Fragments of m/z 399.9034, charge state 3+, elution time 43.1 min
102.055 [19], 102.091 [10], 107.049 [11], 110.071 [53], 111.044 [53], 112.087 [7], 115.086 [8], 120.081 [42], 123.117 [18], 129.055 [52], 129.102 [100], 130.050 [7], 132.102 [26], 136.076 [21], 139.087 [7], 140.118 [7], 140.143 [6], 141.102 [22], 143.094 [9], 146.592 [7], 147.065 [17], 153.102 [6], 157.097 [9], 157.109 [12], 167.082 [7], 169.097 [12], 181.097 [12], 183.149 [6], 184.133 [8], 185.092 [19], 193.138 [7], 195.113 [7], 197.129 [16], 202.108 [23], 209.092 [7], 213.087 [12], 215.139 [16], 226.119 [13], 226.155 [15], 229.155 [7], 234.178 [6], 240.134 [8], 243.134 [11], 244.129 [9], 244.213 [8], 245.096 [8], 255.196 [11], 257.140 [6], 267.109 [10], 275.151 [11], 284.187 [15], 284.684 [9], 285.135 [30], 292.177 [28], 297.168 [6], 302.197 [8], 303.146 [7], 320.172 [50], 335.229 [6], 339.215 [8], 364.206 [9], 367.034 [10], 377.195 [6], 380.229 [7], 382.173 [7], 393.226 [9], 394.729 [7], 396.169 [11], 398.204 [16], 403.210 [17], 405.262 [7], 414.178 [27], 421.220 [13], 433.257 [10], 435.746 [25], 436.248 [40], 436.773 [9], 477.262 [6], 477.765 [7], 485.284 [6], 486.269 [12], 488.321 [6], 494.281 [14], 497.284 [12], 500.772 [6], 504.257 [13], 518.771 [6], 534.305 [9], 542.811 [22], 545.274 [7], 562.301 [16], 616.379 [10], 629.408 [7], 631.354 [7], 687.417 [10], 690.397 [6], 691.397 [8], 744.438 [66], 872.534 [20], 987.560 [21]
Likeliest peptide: LPDKGAQRLSL
Confidence in the match: 0.99
PTMs: none | Formula: C52H92N16O16 | Precursor error: +0.5 ppm | Bonds covered: 8 of 10 | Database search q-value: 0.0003 | Precursor neutral mass: 1196.688 Da
Matched peaks:
112.087 → R-17 immonium
132.102 → y1
183.149 → a2
364.206 → y7-17(2+)
436.773 → y8(2+)
488.321 → y4
494.281 → y9(2+)
542.811 → y10(2+)
616.379 → y5
687.417 → y6
744.438 → y7
872.534 → y8
987.560 → y9

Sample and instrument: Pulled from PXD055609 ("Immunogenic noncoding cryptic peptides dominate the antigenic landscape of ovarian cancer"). Sampled organism(s): Homo sapiens. Sample details: clinical group: metastatic ovarian cancer; extract: HLA class I immunopeptidome. Digestion protocol: none (no protease). Acquisition: HCD on Orbitrap Eclipse.